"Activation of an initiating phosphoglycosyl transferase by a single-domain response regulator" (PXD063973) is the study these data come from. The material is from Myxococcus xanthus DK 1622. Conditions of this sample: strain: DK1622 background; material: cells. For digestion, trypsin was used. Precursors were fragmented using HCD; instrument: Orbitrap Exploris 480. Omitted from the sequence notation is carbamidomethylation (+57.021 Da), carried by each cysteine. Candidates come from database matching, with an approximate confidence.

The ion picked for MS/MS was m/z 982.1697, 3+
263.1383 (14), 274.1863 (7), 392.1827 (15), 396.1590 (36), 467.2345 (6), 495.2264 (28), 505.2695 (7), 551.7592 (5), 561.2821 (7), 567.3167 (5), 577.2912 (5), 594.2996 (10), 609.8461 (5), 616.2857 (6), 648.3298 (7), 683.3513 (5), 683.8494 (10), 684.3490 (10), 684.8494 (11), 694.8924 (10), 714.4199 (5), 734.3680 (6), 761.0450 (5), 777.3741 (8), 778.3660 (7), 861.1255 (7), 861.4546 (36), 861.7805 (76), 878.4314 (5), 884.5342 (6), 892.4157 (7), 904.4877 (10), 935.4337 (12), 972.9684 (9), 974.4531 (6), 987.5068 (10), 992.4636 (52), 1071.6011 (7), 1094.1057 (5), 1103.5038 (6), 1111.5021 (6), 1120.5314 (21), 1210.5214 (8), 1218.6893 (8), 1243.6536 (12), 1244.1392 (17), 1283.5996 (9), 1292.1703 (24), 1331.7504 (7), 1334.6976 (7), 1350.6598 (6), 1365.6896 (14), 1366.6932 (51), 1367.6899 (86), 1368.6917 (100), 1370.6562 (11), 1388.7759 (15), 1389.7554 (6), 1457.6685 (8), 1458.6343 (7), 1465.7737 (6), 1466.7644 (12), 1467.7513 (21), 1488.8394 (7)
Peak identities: y2 274.19, y6 648.33, y7 777.37, y8 878.43, y9 935.43, y10 992.46, y11 1120.53, y12 1283.60, y14 1457.67, y25 2+ 1334.70, b3 392.18, b4 505.27, b9 1071.60, b10 1218.69, b10 2+ 609.85, b11 1331.75, b12 1388.78, b12 2+ 694.89, y10-H2O 974.45, y11-NH3 1103.50, y11-H2O 2+ 551.76, b16-NH3 2+ 904.49, internal PVKLEF 714.42
Possible peptides:
#1 YIDLPVKLEFLGVSSYQGGTESTGEVR, 99%
Calculated monoisotopic mass: 2943.4866 Da | Mass error: +0.2 ppm | Intensity explained: 25% | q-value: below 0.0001 | Protein match: Hypoxanthine phosphoribosyltransferase (hpt, Q1D299) | Measured neutral mass: 2943.487 Da | Residues the ladder does not order: Y1-I2, P5-E9, S22-E25, V26-R27